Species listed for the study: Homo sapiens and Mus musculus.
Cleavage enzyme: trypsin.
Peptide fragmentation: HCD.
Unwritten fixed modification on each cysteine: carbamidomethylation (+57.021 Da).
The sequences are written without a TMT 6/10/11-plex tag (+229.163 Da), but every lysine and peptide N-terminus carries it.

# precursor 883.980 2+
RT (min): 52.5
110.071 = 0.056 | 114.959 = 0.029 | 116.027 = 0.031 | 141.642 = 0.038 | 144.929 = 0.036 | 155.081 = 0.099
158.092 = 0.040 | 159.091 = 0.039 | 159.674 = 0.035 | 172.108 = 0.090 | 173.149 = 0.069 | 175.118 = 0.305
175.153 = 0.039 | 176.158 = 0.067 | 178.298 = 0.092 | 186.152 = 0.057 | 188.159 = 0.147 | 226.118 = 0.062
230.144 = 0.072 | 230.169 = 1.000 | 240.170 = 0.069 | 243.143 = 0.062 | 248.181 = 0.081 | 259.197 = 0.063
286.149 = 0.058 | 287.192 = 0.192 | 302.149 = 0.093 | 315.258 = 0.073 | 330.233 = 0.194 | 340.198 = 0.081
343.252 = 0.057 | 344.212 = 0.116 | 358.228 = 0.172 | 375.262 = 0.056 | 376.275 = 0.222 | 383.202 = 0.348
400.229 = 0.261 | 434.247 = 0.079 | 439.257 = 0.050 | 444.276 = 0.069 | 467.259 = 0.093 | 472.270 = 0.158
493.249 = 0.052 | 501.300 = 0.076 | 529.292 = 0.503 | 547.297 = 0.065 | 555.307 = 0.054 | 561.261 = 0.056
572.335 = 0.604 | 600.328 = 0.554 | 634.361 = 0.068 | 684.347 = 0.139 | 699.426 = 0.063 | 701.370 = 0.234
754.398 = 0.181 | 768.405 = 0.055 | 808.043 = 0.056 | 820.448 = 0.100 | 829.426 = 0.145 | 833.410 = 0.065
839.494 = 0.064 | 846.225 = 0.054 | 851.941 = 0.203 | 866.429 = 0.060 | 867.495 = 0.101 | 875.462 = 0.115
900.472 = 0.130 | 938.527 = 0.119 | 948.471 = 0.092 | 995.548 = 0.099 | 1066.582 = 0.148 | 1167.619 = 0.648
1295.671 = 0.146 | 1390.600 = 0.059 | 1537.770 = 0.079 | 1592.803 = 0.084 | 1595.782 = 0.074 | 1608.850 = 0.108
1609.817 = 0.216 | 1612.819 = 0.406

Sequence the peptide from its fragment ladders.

Charge 2+ and m/z 883.980 put the neutral mass of the precursor at 1765.945 Da.

Series: y; read from: C-terminus; start: water plus a proton (19.018):
y1 175.118: +156.100 = R
y(n) 400.229: +225.111 = a gap, perhaps P + Q
y(n) 547.297: +147.068 = F
y(n) 701.370: +154.073 = a gap, perhaps G + P
y(n) 829.426: +128.056 = a gap, perhaps Q, or A + G
y(n) 900.472: +71.046 = A
y(n) 1167.619: +267.147 = residues left unassigned
y(n) 1295.671: +128.052 = a gap, perhaps Q, or A + G
MH+ exceeds the last y ion by 471.28, corresponding to a gap, perhaps E + L/I, or N + Q, after taking off the terminal +229.16

We read the b series from the N-terminus, starting from a proton (1.007):
b1 287.192: +286.185 = G with the terminal +229.16
b2 358.228: +71.036 = A
b3 472.270: +114.042 = N
b4 529.292: +57.022 = G
b5 600.328: +71.036 = A
b7 754.398: +154.070 = a gap, perhaps G + P
b8 867.495: +113.097 = L/I
b9 938.527: +71.032 = A
b10 995.548: +57.021 = G
b11 1066.582: +71.034 = A

Partial sequence: GANGA{154.070}LAGA{154.073}F{225.111}R. Mass does not tell L from I, so L stands for either.

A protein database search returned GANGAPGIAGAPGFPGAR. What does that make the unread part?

PG weighs 154.074, for the gap of 154.070.
PG weighs 154.074, for the gap of 154.073.
PGA weighs 225.111, for the gap of 225.111.
Whole peptide: calculated 1765.943 Da, measured 1765.945.

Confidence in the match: very strong
Annotation:
mz,ion
230.169,intact tag
1167.619,y13
572.335,a5
600.328,b5
529.292,b4
383.202,y4-NH3
175.118,y1
400.229,y4
701.370,y7
330.233,a2
287.192,b1
754.398,b7
358.228,b2
472.270,b3
1066.582,b11
1295.671,y15
829.426,y9
684.347,y7-NH3
900.472,y10
938.527,b9
875.462,prec-NH3(2+)
867.495,b8
995.548,b10
155.081,int. PG
302.149,int. PGF
467.259,int. PGIAGA
501.300,a4
444.276,a3
547.297,y5
839.494,a8
259.197,a1
226.118,int. GAP
286.149,y3-NH3
158.092,y1-NH3